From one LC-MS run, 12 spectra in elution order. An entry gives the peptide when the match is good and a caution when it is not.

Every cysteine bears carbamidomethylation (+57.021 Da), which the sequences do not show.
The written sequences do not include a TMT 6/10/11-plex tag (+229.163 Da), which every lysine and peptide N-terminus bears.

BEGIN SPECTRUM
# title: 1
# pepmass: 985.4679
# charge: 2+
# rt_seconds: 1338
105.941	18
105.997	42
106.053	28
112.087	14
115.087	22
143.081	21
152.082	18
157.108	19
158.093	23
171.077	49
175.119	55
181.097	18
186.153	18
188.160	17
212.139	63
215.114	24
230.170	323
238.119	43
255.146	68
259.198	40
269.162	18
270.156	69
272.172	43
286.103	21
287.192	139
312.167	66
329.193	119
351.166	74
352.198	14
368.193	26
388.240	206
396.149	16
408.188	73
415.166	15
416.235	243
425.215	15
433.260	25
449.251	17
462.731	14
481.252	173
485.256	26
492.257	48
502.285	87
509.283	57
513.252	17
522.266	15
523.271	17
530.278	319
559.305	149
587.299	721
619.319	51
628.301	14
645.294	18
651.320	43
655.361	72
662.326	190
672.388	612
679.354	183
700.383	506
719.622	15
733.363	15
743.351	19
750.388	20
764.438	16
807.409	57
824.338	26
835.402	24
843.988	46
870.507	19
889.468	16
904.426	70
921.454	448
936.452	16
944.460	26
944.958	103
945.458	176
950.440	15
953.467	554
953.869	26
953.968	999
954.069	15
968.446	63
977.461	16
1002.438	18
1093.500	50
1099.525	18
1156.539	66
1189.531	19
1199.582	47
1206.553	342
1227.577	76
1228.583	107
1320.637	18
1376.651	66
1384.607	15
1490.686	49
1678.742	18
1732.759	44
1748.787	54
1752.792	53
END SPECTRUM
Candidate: GENGLP(ox)GDNGAP(ox)GPM(ox)GPR
Estimated confidence: possible
Runners-up: GENGLP(ox)GDNGAP(ox)GP(ox)MGPR, unlikely
Peak labels under the best match: y1 175.12, y2 272.17, y3 329.19, y7 743.35, b1 287.19, b2 416.24, b3 530.28, b4 587.30, b5 700.38, b9 1099.53, b10 1156.54, b11 1227.58, y1-H2O 157.11, y1-NH3 158.09, y2-NH3 255.15, y3-NH3 312.17, y5-CH4SO 509.28, y7-CH4SO 679.35, y8-CH4SO 750.39, y9-CH4SO 807.41, y10-CH4SO 921.45, y12-CH4SO 1093.50, y13-CH4SO 1206.55, y15-CH4SO 1376.65, b3-NH3 513.25, b8-NH3 968.45, a1 259.20, a2 388.24, a3 502.29, a4 559.31, a5 672.39, a11 1199.58, p-CH4SO(2+) 953.47, internal-P(ox)GD 286.10, internal-P(ox)GPM(ox) 415.17, imm. R-NH3 112.09, intact tag 230.17, p-CH4SO(2+)+i 953.97, b11+i 1228.58

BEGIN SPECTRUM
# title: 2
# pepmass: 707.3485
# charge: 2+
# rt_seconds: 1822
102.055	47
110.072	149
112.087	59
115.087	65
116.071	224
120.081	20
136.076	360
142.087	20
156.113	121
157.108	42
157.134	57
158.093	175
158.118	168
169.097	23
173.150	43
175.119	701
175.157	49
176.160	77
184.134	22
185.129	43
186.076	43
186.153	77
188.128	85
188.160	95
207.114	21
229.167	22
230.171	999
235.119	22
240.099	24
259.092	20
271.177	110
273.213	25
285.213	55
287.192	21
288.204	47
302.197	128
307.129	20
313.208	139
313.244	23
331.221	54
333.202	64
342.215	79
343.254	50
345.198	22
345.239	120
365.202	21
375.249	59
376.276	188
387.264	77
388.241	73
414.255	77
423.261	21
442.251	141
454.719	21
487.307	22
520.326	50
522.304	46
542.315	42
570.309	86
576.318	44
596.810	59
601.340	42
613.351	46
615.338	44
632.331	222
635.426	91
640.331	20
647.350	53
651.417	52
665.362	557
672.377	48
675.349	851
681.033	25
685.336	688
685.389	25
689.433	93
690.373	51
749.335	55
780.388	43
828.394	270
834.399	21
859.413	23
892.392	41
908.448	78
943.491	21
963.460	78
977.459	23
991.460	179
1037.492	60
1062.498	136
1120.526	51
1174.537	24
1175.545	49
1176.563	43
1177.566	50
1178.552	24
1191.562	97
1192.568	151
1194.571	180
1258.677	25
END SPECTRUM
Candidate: M(ox)EQDE(me)YALR
Estimated confidence: probable
Runners-up: none
Chemical formula: C57[13C]4H97N14[15N]O21S
Error: +1.1 ppm
Peak labels: y1 175.12, y2 288.20, y4 522.30, y5 665.36, y6 780.39, y7 908.45, y8 1037.49, b4 749.34, b5 892.39, y1-H2O 157.11, y1-NH3 158.09, y2-NH3 271.18, y3-NH3 342.22, y5-H2O 647.35, b2-CH4SO 442.25, b3-CH4SO 570.31, b4-CH4SO 685.34, b5-CH4SO 828.39, b6-CH4SO 991.46, b7-CH4SO 1062.50, p-CH4SO(2+) 675.35, imm. E 102.06, imm. R-NH3 112.09, imm. Y 136.08, intact tag 230.17

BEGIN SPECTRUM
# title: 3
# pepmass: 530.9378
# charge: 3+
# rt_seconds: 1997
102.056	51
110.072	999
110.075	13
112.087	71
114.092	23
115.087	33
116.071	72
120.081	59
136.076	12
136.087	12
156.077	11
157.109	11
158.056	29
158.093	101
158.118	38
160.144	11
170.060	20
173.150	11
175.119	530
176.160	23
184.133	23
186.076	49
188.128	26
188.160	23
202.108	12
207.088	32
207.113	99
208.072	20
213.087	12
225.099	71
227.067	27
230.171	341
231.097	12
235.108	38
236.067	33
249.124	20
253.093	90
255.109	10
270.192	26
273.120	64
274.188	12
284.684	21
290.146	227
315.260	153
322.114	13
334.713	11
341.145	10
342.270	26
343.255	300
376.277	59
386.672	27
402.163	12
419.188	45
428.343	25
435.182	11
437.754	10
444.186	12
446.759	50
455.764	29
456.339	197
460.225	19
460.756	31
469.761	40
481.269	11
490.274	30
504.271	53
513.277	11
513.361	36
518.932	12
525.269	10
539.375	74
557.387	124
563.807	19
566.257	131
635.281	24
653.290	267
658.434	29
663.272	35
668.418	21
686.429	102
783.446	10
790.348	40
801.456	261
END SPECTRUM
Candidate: ILTEDHSFEDR
Estimated confidence: confident
Runners-up: none
Chemical formula: C66[13C]4H108N17[15N]O24
Error: +1.7 ppm
Peak labels: y1 175.12, y2 290.15, y3 419.19, y4 566.26, y5 653.29, y6 790.35, b1 343.26, b2 456.34, b3 557.39, b4 686.43, b5 801.46, b6(2+) 469.76, b7(2+) 513.28, y1-H2O 157.11, y1-NH3 158.09, y2-NH3 273.12, y3-NH3 402.16, y5-H2O 635.28, y6-H2O(2+) 386.67, y7-H2O(2+) 444.19, b3-H2O 539.38, b4-H2O 668.42, b5-H2O 783.45, b6-H2O(2+) 460.76, b7-H2O(2+) 504.27, a1 315.26, a2 428.34, a4 658.43, internal-HS-H2O 207.09, internal-SF-CO 207.11, internal-TE-H2O 213.09, internal-HS 225.10, internal-TE 231.10, internal-SF 235.11, internal-DH 253.09, imm. E 102.06, imm. H 110.07, imm. R-NH3 112.09, imm. F 120.08, intact tag 230.17

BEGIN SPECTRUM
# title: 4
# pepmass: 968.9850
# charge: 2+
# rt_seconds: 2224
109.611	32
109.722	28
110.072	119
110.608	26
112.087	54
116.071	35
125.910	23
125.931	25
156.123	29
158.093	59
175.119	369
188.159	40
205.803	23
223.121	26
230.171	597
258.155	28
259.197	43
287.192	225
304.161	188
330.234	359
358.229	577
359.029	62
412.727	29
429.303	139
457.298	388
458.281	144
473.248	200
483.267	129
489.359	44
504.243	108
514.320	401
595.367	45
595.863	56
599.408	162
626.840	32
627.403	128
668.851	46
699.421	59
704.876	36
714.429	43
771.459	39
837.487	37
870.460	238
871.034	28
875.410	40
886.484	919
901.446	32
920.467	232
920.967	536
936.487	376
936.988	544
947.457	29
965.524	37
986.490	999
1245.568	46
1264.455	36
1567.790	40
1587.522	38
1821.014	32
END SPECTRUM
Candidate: GAVGLSGDPSSLESQM(ox)R via the M+1 peak
Estimated confidence: likely
Runners-up: GAVGLSGDP(ox)SSLESQMR via the M+1 peak, unlikely; GAVGLSGDPSSLESQ(deam)M(ox)R, unlikely
Peak labels under the best match: y1 175.12, b1 287.19, b2 358.23, b3 457.30, b4 514.32, b5 627.40, b6 714.43, b7 771.46, b8 886.48, y1-NH3 158.09, y2-CH4SO 258.16, y4-CH4SO 473.25, y9-CH4SO 986.49, y12-CH4SO 1245.57, b9-H2O 965.52, a1 259.20, a2 330.23, a3 429.30, a5 599.41, p-CH4SO(2+) 936.49, imm. R-NH3 112.09, intact tag 230.17, p-CH4SO(2+)+i 936.99

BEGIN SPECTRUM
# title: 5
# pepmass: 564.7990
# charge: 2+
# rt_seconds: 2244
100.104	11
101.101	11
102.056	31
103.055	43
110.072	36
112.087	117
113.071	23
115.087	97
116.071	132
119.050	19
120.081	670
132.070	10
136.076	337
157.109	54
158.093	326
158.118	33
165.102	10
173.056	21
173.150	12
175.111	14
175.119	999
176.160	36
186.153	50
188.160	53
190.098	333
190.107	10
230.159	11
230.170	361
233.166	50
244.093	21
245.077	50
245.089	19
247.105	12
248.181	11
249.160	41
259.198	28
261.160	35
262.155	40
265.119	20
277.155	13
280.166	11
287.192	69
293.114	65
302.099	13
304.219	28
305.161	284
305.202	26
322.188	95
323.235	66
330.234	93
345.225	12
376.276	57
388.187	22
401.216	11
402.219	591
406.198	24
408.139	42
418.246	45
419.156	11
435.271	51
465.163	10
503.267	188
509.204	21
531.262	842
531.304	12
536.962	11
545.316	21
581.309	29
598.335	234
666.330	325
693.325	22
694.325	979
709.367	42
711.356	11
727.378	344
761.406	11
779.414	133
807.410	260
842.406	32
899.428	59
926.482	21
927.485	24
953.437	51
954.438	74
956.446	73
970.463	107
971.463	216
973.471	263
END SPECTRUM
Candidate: GN(deam)EYIFR
Estimated confidence: possible
Runners-up: GN(deam)EYLFR, possible
Peak labels under the best match: y1 175.12, y2 322.19, y3 435.27, y4 598.34, y5 727.38, y6 842.41, b1 287.19, b2 402.22, b3 531.26, b4 694.33, b5 807.41, y1-H2O 157.11, y1-NH3 158.09, y2-NH3 305.16, y3-NH3 418.25, y4-NH3 581.31, y5-H2O 709.37, a1 259.20, a3 503.27, a4 666.33, a5 779.41, internal-IF-CO 233.17, internal-N(deam)E 245.08, internal-YI-CO 249.16, internal-IF 261.16, internal-EY-CO 265.12, internal-YI 277.16, internal-EY 293.11, internal-EYI-H2O 388.19, internal-EYI 406.20, internal-N(deam)EY 408.14, imm. E 102.06, imm. R-NH3 112.09, imm. F 120.08, imm. Y 136.08, intact tag 230.17

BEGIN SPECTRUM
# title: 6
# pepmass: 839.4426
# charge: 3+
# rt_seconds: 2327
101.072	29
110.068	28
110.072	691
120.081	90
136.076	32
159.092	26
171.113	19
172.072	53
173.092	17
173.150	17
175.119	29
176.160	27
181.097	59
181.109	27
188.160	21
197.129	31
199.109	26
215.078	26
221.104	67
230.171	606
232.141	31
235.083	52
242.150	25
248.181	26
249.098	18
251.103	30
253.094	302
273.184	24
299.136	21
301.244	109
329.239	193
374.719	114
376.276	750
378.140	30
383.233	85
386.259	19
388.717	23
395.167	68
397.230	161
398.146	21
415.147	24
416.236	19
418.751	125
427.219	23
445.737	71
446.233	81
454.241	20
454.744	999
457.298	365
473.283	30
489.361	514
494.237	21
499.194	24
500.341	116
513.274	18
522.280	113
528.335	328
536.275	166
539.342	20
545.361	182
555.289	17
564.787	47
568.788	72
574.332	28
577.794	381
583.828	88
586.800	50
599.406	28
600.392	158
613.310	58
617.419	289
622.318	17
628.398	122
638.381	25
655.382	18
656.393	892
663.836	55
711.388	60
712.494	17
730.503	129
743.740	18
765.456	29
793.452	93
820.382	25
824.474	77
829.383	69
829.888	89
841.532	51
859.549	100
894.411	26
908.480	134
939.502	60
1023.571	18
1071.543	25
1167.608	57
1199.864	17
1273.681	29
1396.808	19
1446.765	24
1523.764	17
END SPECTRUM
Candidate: VQAQHDYTAT(-h2o)DTDELQLK
Estimated confidence: possible
Runners-up: VQAQHDYT(-h2o)ATDTDELQLK, unlikely; VQAQHDYTATD(-h2o)TDELQLK, unlikely; VQAQHDYTATDTD(-h2o)ELQLK, unlikely
Peak labels under the best match: y1 376.28, y2 489.36, y3 617.42, y4 730.50, y5 859.55, y9 1273.68, b1 329.24, b2 457.30, b3 528.34, b4 656.39, b5 793.45, b5(2+) 397.23, b6 908.48, b6(2+) 454.74, b7 1071.54, b7(2+) 536.28, b8(2+) 586.80, b9(2+) 622.32, b10(2+) 663.84, b13(2+) 829.38, y3-H2O 599.41, y3-NH3 600.39, y4-H2O 712.49, y5-H2O 841.53, b4-H2O 638.38, b5-NH3(2+) 388.72, b6-H2O(2+) 445.74, b6-NH3(2+) 446.23, b8-H2O(2+) 577.79, b9-H2O(2+) 613.31, b13-H2O(2+) 820.38, a1 301.24, a3 500.34, a4 628.40, a5 765.46, internal-TA 173.09, internal-LQ 242.15, internal-HD 253.09, internal-T(-h2o)DTD 415.15, imm. Q 101.07, imm. H 110.07, imm. Y 136.08, intact tag 230.17, b13(2+)+i 829.89

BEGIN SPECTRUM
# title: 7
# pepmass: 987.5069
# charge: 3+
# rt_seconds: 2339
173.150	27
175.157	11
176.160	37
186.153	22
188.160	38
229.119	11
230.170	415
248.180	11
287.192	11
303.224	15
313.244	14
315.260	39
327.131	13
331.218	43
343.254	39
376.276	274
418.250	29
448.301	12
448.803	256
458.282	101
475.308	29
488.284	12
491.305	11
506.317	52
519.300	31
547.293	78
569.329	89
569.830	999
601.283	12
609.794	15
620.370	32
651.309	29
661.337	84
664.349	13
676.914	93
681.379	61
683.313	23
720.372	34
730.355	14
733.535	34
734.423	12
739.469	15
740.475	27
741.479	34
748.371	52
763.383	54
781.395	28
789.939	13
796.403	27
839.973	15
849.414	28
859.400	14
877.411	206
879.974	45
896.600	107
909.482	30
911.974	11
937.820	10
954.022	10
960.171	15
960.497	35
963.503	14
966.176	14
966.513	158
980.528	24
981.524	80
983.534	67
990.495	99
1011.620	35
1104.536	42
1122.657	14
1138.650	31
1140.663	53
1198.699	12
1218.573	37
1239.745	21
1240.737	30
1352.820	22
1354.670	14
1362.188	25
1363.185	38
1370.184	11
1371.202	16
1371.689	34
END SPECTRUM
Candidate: TSQ(deam)NSELNNM(ox)QDLVEDYKK
Estimated confidence: probable
Runners-up: TSQN(deam)SELNNM(ox)QDLVEDYKK, unlikely
Chemical formula: C117[13C]12H209N28[15N]3O45S
Error: -2.2 ppm
Peak labels under the best match: y1 376.28, y2 733.54, y3 896.60, y3(2+) 448.80, y4 1011.62, y4(2+) 506.32, y5 1140.66, y6 1239.75, y6(2+) 620.37, y7 1352.82, y7(2+) 676.91, y8(2+) 734.42, b1 331.22, b2 418.25, b3 547.29, b4 661.34, b5 748.37, b6 877.41, b7 990.50, b8 1104.54, b9 1218.57, y5-H2O 1122.66, y9-NH3(2+) 789.94, b5-H2O 730.36, b6-H2O 859.40, a1 303.22, a3 519.30, a5 720.37, a6 849.41, p-CH4SO(3+) 966.18, intact tag 230.17

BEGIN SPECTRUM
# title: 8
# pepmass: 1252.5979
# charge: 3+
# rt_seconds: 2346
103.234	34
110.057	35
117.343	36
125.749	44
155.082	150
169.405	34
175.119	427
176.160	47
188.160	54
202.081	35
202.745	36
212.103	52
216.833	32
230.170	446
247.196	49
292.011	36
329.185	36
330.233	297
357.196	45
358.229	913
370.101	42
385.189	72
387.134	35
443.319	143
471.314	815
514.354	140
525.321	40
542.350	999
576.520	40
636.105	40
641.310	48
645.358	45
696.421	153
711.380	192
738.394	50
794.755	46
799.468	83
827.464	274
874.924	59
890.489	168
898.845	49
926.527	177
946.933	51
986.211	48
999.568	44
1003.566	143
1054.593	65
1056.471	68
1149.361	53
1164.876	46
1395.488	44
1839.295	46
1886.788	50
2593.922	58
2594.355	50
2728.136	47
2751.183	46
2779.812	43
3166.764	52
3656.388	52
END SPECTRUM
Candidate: QLAPGMVQQM(ox)QSVCSDCNGEGEVINEKDR via the M+2 peak
Estimated confidence: probable
Runners-up: none
Chemical formula: C146[13C]8H255N43[15N]2O55S4
Peak labels: y1 175.12, y5 890.49, y6 1003.57, y13(2+) 874.92, b1 358.23, b2 471.31, b3 542.35, b5 696.42, b6 827.46, b7 926.53, b8 1054.59, b23 2751.18, b3-NH3 525.32, a1 330.23, a2 443.32, a3 514.35, a6 799.47, internal-PG 155.08, internal-PGMV 385.19, internal-PGMVQQ 641.31, intact tag 230.17

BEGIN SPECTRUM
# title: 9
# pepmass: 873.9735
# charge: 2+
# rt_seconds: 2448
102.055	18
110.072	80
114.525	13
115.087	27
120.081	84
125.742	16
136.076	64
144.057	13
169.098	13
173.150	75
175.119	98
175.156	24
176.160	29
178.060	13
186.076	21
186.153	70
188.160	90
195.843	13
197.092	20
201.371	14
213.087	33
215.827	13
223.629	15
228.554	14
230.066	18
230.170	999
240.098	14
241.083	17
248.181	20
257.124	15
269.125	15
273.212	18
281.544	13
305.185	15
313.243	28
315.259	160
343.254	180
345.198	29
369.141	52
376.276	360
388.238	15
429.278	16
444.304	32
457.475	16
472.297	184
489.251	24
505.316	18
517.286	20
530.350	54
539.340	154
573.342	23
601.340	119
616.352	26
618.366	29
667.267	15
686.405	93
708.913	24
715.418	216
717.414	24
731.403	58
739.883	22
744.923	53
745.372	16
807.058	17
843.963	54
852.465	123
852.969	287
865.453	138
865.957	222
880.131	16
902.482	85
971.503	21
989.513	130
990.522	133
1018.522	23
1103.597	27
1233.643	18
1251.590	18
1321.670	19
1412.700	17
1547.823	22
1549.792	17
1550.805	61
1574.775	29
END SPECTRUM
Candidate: LEERSSEFYK via the M+1 peak
Estimated confidence: probable
Runners-up: none
Chemical formula: C73[13C]8H126N16[15N]2O24
Peak labels: y1 376.28, y2 539.34, y3 686.41, y5 902.48, y6 989.51, b1 343.25, b2 472.30, b3 601.34, y6-H2O 971.50, a1 315.26, a2 444.30, a3 573.34, imm. E 102.06, imm. F 120.08, imm. Y 136.08, intact tag 230.17, y6+i 990.52

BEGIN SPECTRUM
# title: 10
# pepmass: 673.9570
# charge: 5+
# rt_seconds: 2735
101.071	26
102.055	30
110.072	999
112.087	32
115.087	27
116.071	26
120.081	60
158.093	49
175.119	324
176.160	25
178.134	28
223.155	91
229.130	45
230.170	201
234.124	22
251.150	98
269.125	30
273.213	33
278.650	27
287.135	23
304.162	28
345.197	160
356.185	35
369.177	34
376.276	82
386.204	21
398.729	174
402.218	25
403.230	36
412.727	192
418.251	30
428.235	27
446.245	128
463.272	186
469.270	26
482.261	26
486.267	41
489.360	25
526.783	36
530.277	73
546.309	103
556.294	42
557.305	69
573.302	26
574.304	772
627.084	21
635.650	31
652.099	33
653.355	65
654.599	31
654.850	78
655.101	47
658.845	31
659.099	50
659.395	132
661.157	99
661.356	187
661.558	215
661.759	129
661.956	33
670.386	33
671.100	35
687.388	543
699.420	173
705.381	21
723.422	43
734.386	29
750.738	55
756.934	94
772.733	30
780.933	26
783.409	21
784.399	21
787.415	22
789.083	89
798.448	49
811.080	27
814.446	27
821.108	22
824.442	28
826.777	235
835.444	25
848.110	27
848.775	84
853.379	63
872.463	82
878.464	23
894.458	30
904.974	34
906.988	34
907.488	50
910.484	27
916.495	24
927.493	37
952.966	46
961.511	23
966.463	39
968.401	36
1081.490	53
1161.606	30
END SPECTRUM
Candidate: DTQLHLDD(-h2o)ALRGQDDLKEQLAM(ox)VER
Estimated confidence: unlikely
Runners-up: DTQLHLDDALRGQDD(-h2o)LKEQLAM(ox)VER, unlikely; DTQLHLDDALRGQD(-h2o)DLKEQLAM(ox)VER, unlikely; DTQLHLD(-h2o)DALRGQDDLKEQLAM(ox)VER, unlikely
Peak labels under the best match: y1 175.12, y2 304.16, y3 403.23, y6 734.39, y13(2+) 910.48, y20(3+) 848.11, b1 345.20, b2 446.25, b3 574.30, b4 687.39, b5 824.44, b5(2+) 412.73, b6(2+) 469.27, b7(2+) 526.78, b15(2+) 952.97, b15(3+) 635.65, b18(3+) 835.44, y1-NH3 158.09, y2-NH3 287.14, y3-NH3 386.20, y4-CH4SO 486.27, y5-CH4SO 557.31, y6-CH4SO 670.39, y7-CH4SO 798.45, y8-CH4SO 927.49, b2-H2O 428.24, b3-H2O 556.29, a2 418.25, a3 546.31, a4 659.40, p-CH4SO(5+) 661.16, internal-LH-CO 223.16, internal-LH 251.15, imm. Q 101.07, imm. E 102.06, imm. H 110.07, imm. R-NH3 112.09, intact tag 230.17, p-CH4SO(5+)+i 661.36, p-CH4SO(5+)+2i 661.56, p-CH4SO(5+)+3i 661.76

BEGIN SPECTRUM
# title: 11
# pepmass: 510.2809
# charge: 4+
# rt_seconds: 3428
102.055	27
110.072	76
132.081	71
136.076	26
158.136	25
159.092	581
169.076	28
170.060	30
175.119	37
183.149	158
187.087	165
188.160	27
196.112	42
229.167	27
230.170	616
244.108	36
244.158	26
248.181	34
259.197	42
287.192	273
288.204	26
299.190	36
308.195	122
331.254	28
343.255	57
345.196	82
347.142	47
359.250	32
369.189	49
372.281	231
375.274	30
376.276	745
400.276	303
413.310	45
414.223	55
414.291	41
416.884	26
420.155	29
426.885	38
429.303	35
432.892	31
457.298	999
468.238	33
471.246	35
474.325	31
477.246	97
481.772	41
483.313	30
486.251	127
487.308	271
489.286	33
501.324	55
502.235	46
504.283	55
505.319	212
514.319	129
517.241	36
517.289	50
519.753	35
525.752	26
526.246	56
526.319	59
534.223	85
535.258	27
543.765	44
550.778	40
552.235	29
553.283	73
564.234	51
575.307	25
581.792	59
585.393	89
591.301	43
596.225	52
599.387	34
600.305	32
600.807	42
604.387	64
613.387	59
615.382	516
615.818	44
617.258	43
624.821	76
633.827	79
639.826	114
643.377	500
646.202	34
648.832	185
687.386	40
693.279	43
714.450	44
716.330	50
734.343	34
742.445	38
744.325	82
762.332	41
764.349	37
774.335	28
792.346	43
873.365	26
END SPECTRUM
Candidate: GIGWVPIDSLEVEK plus a calcium ion in place of two protons (+37.947 Da), site not determined
Estimated confidence: probable
Runners-up: none
Peak labels: y1 376.28, y2 505.32, y3 604.39, y6(2+) 486.25, y7(2+) 543.77, y8(2+) 600.31, y9(2+) 648.83, b1 287.19, b2 400.28, b3 457.30, b4 643.38, b5 742.45, y1-NH3 359.25, y2-H2O 487.31, y2-H2O(2+) 244.16, y6-H2O(2+) 477.25, y8-H2O(2+) 591.30, y9-H2O(2+) 639.83, a1 259.20, a2 372.28, a3 429.30, a4 615.38, a5 714.45, internal-GW 244.11, internal-PIDSLE(ca) 693.28, imm. E 102.06, imm. W 159.09, intact tag 230.17, y8(2+)+i 600.81

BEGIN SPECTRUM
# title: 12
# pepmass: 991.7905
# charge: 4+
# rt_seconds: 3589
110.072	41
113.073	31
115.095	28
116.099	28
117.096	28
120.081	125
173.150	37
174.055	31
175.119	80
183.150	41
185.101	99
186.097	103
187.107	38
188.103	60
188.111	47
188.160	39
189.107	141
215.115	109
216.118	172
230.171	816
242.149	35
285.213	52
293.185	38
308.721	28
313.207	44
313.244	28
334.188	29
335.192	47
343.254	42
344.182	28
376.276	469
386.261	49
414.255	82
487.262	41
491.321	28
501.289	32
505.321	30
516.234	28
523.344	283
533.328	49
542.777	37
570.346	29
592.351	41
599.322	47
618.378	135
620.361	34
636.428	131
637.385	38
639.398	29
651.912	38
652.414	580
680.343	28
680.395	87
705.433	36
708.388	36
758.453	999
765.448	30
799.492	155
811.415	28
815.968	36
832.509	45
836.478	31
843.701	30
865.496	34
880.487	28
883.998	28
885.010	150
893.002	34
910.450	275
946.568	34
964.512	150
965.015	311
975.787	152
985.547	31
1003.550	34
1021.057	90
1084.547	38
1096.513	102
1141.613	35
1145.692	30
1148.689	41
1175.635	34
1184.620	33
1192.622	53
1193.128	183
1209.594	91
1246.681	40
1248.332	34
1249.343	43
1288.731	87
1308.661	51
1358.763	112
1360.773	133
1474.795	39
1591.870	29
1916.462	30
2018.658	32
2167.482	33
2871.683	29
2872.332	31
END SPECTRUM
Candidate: M(ox)TFFSDGELVFKDIVEDPDKFYIFK via the M+1 peak
Estimated confidence: probable
Runners-up: none
Chemical formula: C177[13C]16H288N32[15N]4O50S
Peak labels: y1 376.28, y2 523.34, y3 636.43, y4 799.49, y5 946.57, y6(2+) 652.41, y8(2+) 758.45, y9(2+) 815.97, y10(2+) 880.49, b2-CH4SO 414.26, b4-CH4SO 708.39, b6-CH4SO 910.45, b8-CH4SO 1096.51, b9-CH4SO 1209.59, b10-CH4SO 1308.66, internal-PDK 570.35, internal-FKD 620.36, imm. F 120.08, intact tag 230.17

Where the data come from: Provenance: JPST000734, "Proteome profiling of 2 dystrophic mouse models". The sample analysed here came from Mus musculus. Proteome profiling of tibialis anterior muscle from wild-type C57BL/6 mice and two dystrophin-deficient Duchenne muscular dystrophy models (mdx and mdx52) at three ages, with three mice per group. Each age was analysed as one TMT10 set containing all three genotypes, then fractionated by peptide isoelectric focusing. Enzyme used for proteolysis: trypsin. Fragmentation was carried out by HCD, with Q Exactive as the instrument.